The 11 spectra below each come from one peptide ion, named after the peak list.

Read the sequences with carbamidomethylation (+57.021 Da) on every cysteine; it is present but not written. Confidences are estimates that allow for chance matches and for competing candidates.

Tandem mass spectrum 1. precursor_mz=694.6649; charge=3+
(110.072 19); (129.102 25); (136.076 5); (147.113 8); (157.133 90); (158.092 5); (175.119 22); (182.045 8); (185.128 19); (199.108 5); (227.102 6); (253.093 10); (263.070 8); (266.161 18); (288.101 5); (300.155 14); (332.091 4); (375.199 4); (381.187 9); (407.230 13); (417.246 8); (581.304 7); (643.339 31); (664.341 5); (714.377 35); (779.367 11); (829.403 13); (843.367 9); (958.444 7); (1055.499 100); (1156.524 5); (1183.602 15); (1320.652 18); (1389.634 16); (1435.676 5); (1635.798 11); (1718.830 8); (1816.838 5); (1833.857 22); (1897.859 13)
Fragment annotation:
- 110.072: immonium H
- 157.133: a2
- 158.092: y1-NH3
- 175.119: y1
- 185.128: b2
- 199.108: internal PE-CO
- 227.102: internal PE
- 253.093: internal DH
- 263.070: internal DM[+15.9949]
- 266.161: internal HK
- 300.155: b3
- 381.187: internal DHK
- 417.246: y3
- 643.339: y5
- 714.377: y6
- 829.403: y7
- 958.444: y8
- 1055.499: y9
- 1183.602: y10
- 1320.652: y11
- 1435.676: y12
- 1635.798: y14
- 1718.830: y15-CH4SO
- 1833.857: y16-CH4SO
- 1897.859: y16
Putative IDs:
#1 AIDM[+15.9949]SIDHKPEDAPELER, confident
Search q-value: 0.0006 | Residues whose order the peaks leave open: A1-I2, S5-I6, P14-E15, L16-E17

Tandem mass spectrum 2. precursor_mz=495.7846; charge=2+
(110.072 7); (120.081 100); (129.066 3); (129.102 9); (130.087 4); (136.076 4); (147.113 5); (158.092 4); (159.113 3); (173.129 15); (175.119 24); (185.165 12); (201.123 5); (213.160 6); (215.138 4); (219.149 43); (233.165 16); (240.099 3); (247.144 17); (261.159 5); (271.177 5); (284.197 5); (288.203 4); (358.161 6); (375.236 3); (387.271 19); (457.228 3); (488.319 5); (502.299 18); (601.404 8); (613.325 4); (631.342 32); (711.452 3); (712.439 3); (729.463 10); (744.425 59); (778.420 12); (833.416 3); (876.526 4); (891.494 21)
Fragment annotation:
- 120.081: immonium F
- 129.102: y1-H2O
- 130.087: y1-NH3
- 147.113: y1
- 219.149: a2
- 233.165: internal FL-CO
- 247.144: b2
- 261.159: internal FL
- 502.299: y4
- 613.325: y5-H2O
- 631.342: y5
- 744.425: y6
- 891.494: y7
Putative IDs:
#1 VFLEQNLK, confident
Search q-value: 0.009 | Residues whose order the peaks leave open: Q5-L7

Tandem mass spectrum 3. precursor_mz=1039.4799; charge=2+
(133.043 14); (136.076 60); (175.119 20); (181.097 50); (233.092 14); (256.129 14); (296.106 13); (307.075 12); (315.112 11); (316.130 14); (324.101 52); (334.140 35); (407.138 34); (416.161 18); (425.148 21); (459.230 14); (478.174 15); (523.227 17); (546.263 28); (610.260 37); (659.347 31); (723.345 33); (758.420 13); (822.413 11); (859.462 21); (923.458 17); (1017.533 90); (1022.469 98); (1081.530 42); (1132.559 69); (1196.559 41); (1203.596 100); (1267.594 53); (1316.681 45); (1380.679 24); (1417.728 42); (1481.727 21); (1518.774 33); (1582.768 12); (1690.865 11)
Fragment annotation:
- 133.043: immonium C(cam)
- 136.076: immonium Y
- 175.119: y1
- 296.106: a2
- 324.101: b2
- 407.138: b3-H2O
- 425.148: b3
- 459.230: y5-CH4SO
- 478.174: b4-H2O
- 523.227: y5
- 546.263: y6-CH4SO
- 610.260: y6
- 659.347: y7-CH4SO
- 723.345: y7
- 758.420: y8-CH4SO
- 822.413: y8
- 859.462: y9-CH4SO
- 923.458: y9
- 1017.533: y11-CH4SO
- 1081.530: y11
- 1132.559: y12-CH4SO
- 1196.559: y12
- 1203.596: y13-CH4SO
- 1267.594: y13
- 1316.681: y14-CH4SO
- 1380.679: y14
- 1417.728: y15-CH4SO
- 1481.727: y15
- 1518.774: y16-CH4SO
- 1582.768: y16
- 1690.865: y18-CH4SO
Putative IDs:
#1 YCTATTLADGTTVLSGGM[+15.9949]SR, confident
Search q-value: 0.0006 | Residues whose order the peaks leave open: Y1-C2, G10-T11, G16-S19

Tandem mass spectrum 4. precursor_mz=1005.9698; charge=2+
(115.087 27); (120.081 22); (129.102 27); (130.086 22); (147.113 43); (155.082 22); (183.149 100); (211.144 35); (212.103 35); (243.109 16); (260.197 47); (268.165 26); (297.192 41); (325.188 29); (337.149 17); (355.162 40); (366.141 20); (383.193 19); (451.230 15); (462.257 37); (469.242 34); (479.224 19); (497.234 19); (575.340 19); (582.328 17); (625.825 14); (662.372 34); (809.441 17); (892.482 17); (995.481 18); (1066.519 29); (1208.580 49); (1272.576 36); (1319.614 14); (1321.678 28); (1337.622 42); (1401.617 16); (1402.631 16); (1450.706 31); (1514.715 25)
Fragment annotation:
- 120.081: immonium F
- 129.102: y1-H2O
- 130.086: y1-NH3
- 147.113: y1
- 212.103: internal GGP
- 260.197: y2
- 268.165: internal GPI
- 325.188: internal GGPI
- 366.141: b5-H2O
- 462.257: y4
- 469.242: a6
- 479.224: b6-H2O
- 497.234: b6
- 575.340: y5
- 662.372: y6
- 809.441: y7
- 892.482: y8-CH4SO
- 1208.580: y11-CH4SO
- 1272.576: y11
- 1337.622: y12-CH4SO
- 1401.617: y12
- 1402.631: y12 M+1
- 1450.706: y13-CH4SO
- 1514.715: y13
Putative IDs:
#1 GDGGPILESNDM[+15.9949]FSLSDIK, confident
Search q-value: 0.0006 | Residues whose order the peaks leave open: G1-I6, S9-M12, S16-D17

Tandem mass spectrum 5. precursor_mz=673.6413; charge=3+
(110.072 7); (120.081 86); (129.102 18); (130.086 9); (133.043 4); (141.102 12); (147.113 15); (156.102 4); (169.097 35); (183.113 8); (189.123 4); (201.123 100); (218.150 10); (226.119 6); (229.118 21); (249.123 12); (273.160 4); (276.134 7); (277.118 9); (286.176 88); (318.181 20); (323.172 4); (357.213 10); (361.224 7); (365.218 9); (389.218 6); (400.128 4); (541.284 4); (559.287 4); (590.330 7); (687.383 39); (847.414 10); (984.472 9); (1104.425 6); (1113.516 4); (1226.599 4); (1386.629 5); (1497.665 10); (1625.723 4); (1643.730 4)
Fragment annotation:
- 110.072: immonium H
- 120.081: immonium F
- 129.102: y1-H2O
- 130.086: y1-NH3
- 133.043: immonium C(cam)
- 147.113: y1
- 183.113: y3(2+)
- 201.123: a2
- 218.150: y2
- 226.119: internal PQ
- 229.118: b2
- 249.123: internal FE-CO
- 276.134: internal QF
- 277.118: internal FE
- 323.172: internal PPQ
- 365.218: y3
- 590.330: y5
- 687.383: y6
- 847.414: y7
- 984.472: y8
- 1113.516: y9
- 1226.599: y10
- 1386.629: y11
- 1497.665: y12-NH3
- 1625.723: y13-H2O
- 1643.730: y13
Putative IDs:
#1 DLFEQCLEHCPPQFAK, confident
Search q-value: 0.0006 | Residues whose order the peaks leave open: D1-L2, E4-Q5, P12-Q13

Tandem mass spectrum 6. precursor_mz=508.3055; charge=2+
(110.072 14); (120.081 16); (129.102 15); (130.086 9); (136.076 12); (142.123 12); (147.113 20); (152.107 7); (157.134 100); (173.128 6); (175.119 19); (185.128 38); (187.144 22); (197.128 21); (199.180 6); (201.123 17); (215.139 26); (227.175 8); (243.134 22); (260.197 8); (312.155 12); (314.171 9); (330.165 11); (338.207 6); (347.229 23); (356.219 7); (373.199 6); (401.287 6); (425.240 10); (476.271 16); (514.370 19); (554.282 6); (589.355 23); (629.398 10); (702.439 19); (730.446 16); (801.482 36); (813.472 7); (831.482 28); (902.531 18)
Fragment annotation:
- 129.102: y1-H2O
- 130.086: y1-NH3
- 147.113: y1
- 157.134: a2
- 173.128: internal SI-CO
- 185.128: b2
- 199.180: internal IL-CO
- 201.123: internal SI
- 215.139: internal LE-CO
- 227.175: internal IL
- 243.134: internal LE
- 260.197: y2
- 312.155: internal LES-H2O
- 314.171: b3
- 330.165: internal LES
- 338.207: internal LEI-H2O
- 347.229: y3
- 356.219: internal LEI
- 476.271: y4
- 589.355: y5
- 702.439: y6
- 813.472: y7-H2O
- 831.482: y7
Putative IDs:
#1 ALEILESIK, confident
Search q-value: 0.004 | Residues whose order the peaks leave open: A1-L2

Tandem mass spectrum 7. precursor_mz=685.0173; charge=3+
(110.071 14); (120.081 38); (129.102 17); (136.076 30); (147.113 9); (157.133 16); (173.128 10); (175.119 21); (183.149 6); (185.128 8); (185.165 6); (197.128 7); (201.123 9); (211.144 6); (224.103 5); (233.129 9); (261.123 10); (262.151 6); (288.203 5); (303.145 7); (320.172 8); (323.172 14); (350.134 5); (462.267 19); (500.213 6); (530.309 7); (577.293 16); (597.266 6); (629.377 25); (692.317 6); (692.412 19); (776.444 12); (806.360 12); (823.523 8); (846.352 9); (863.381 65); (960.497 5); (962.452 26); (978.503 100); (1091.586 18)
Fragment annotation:
- 120.081: immonium F
- 136.076: immonium Y
- 173.128: internal TV-CO
- 175.119: y1
- 183.149: internal PI-CO
- 201.123: internal TV
- 211.144: internal PI
- 262.151: y2
- 303.145: b2-NH3
- 320.172: b2
- 350.134: internal FSD
- 462.267: y4
- 530.309: b4
- 577.293: y5
- 629.377: b5
- 692.317: y6
- 776.444: b6
- 806.360: y7
- 846.352: y8-NH3
- 863.381: y8
- 960.497: b8-H2O
- 962.452: y9
- 978.503: b8
- 1091.586: b9
Putative IDs:
#1 YRPIVFSDIVGNDDTVSR, confident
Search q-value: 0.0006 | Residues whose order the peaks leave open: Y1-R2, P3-I4, S7-D8, T15-V16

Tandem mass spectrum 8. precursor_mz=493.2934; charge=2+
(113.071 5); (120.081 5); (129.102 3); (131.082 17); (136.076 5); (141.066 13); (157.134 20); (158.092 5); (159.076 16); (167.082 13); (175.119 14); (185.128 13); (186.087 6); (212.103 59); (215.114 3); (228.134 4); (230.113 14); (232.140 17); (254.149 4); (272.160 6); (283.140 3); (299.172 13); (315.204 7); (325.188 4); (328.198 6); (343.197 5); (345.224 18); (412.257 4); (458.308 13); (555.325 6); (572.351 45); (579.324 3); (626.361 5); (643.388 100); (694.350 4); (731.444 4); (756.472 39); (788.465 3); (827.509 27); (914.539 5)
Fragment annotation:
- 131.082: a2
- 141.066: b2-H2O
- 157.134: internal AL-CO
- 158.092: y1-NH3
- 159.076: b2
- 175.119: y1
- 185.128: internal AL
- 186.087: internal AN
- 212.103: b3-H2O
- 215.114: y2-NH3
- 228.134: internal NL
- 230.113: b3
- 232.140: y2
- 254.149: internal SAL-H2O
- 272.160: internal SAL
- 299.172: internal LAN
- 315.204: a4
- 325.188: b4-H2O
- 328.198: y3-NH3
- 343.197: b4
- 345.224: y3
- 412.257: internal LANL
- 458.308: y4
- 555.325: y5-NH3
- 572.351: y5
- 626.361: y6-NH3
- 643.388: y6
- 756.472: y7
- 827.509: y8
- 914.539: y9
Putative IDs:
#1 ASALANLLGR, confident
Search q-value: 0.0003 | Residues whose order the peaks leave open: none

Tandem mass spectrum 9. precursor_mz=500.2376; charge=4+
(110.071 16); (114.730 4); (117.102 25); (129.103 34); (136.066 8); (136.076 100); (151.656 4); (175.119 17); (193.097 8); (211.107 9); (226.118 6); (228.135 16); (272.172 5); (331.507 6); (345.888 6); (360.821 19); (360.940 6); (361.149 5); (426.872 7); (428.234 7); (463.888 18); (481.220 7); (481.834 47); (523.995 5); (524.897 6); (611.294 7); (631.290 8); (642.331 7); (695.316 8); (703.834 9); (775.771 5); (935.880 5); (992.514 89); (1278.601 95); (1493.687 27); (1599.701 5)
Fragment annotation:
- 110.071: immonium H
- 136.076: immonium Y
- 175.119: y1
- 211.107: b2-NH3
- 226.118: internal PQ
- 228.135: b2
- 331.507: y8(3+)
- 426.872: y12(3+)
- 428.234: y7(2+)
- 611.294: y11(2+)
- 631.290: y12-NH3(2+)
- 642.331: y5
- 695.316: y13-NH3(2+)
- 703.834: y13(2+)
- 992.514: y8
- 1278.601: y12
- 1493.687: y14
Putative IDs:
#1 VQGGYSQGGGDHGRPQQNR, confident
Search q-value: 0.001 | Residues whose order the peaks leave open: V1-Q2, G3-Y5, G9-D11, G13-R14, P15-N18

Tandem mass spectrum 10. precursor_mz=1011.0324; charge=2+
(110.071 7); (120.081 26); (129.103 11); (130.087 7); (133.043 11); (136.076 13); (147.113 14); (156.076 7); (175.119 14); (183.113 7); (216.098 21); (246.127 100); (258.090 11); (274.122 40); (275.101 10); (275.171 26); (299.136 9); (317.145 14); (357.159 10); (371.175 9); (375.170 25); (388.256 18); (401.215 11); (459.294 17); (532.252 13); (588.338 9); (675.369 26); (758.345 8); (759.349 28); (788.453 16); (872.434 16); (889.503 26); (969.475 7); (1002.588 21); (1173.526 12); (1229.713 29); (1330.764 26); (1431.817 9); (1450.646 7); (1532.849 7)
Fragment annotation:
- 129.103: y1-H2O
- 130.087: y1-NH3
- 133.043: a1
- 147.113: y1
- 216.098: internal TN
- 246.127: a2
- 274.122: b2
- 275.171: y3
- 299.136: internal TNT-H2O
- 317.145: internal TNT
- 357.159: b3-H2O
- 375.170: b3
- 388.256: y4
- 459.294: y5
- 588.338: y6
- 675.369: y7
- 788.453: y8
- 889.503: y9
- 1002.588: y10
- 1229.713: y13
- 1330.764: y14
- 1431.817: y15
- 1532.849: y16
Putative IDs:
#1 CITNTTTGGLLTLSEALGAK, confident
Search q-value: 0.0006 | Residues whose order the peaks leave open: C1-I2, G8-L10, G18-A19

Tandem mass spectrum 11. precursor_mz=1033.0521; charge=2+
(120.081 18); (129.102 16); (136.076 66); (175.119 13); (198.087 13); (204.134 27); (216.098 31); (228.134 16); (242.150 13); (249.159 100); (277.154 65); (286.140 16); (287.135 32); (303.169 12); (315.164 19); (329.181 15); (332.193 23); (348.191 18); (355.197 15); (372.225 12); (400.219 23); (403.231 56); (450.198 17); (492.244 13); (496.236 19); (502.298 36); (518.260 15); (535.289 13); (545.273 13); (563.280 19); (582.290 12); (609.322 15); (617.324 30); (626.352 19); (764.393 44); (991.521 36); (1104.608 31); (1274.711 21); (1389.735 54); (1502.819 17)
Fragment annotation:
- 120.081: immonium F
- 129.102: y1-H2O
- 136.076: immonium Y
- 198.087: internal ASG-H2O
- 204.134: y2
- 216.098: internal ASG
- 228.134: internal IN
- 242.150: internal GAL
- 249.159: a2
- 277.154: b2
- 286.140: internal LDG
- 287.135: internal ASGA
- 315.164: y3-NH3
- 329.181: internal IASG
- 332.193: y3
- 348.191: b3
- 403.231: y4
- 492.244: b5
- 502.298: y5
- 535.289: a6
- 545.273: b6-H2O
- 563.280: b6
- 617.324: y6
- 764.393: y7
- 991.521: y9
- 1104.608: y10
- 1274.711: y12
- 1389.735: y13
- 1502.819: y14
Putative IDs:
#1 YIASGALDGIINIFDVAQGK, confident
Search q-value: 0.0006 | Residues whose order the peaks leave open: Y1-I2, S4-G5, G9-I10, N12-I13, G19-K20

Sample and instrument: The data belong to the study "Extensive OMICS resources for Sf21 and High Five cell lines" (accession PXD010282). Species listed for the study: Spodoptera frugiperda and Trichoplusia ni. Proteolysis was carried out with trypsin. The peak lists were processed by MaxQuant, which moves fragments of known charge to their 1+ m/z.